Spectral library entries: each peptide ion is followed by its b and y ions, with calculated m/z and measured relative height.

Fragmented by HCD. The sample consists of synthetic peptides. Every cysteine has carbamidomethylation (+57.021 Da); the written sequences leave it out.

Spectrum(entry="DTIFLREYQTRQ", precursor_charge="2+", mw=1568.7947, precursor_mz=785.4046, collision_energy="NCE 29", masses=[147.08, 217.08, 303.18, 330.17, 404.23, 477.23, 490.75, 532.28, 547.29, 590.32, 620.83, 677.37, 695.35, 712.37, 727.89, 746.42, 824.39, 875.46, 1038.53, 1166.58, 1267.63], heights=[5, 5, 2, 5, 3, 4, 1, 3, 1, 1, 2, 2, 8, 28, 100, 3, 8, 4, 2, 5, 2], annotation=["y1+", "b2+", "y2+", "b3+", "y3+", "b4+", "y7++", "y4+", "y8++", "b5+", "y9++", "y10++", "y5+", "b11++", "y11++", "b6+", "y6+", "b7+", "b8+", "b9+", "b10+"])

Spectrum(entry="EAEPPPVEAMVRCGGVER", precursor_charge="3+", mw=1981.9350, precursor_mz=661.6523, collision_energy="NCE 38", masses=[175.12, 201.09, 417.21, 460.25, 517.27, 532.26, 567.78, 632.30, 677.30, 681.83, 730.36, 778.89, 827.41], heights=[38, 12, 2, 1, 2, 2, 21, 25, 5, 21, 100, 83, 55], annotation=["y1+", "b2+", "y7++", "y4+", "y5+", "y9++", "y10++", "y11++", "y6+", "y12++", "y13++", "y14++", "y15++"])

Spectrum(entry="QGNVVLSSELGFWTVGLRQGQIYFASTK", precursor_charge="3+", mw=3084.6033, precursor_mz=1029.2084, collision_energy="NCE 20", masses=[147.11, 186.09, 300.13, 399.20, 498.27, 611.35, 698.38, 734.90, 829.45, 834.96, 914.46, 928.00, 972.52, 1001.53, 1014.53, 1027.54, 1030.04, 1036.55, 1086.58, 1151.10, 1194.62, 1238.14, 1294.68, 1298.69, 1344.21, 1393.75, 1411.77], heights=[3, 7, 14, 32, 23, 14, 5, 5, 4, 5, 7, 4, 7, 17, 8, 6, 100, 3, 15, 14, 31, 73, 86, 4, 49, 9, 4], annotation=["y1+", "b2+", "b3+", "b4+", "b5+", "b6+", "b7+", "y13++", "y7+", "y15++", "b9+", "y16++", "b18++", "y17++", "y9+", "b10+", "y18++", "b19++", "y19++", "y20++", "y21++", "y22++", "y23++", "y11+", "y24++", "y25++", "y12+"])

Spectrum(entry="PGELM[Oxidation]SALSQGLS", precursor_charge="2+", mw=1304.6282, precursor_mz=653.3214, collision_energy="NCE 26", masses=[106.05, 155.08, 219.13, 276.16, 404.21, 491.25, 702.31, 815.40, 902.43, 1030.49, 1087.51], heights=[23, 12, 38, 14, 12, 19, 29, 48, 21, 16, 100], annotation=["y1+", "b2+", "y2+", "y3+", "y4+", "y5+", "b7+", "b8+", "b9+", "b10+", "b11+"])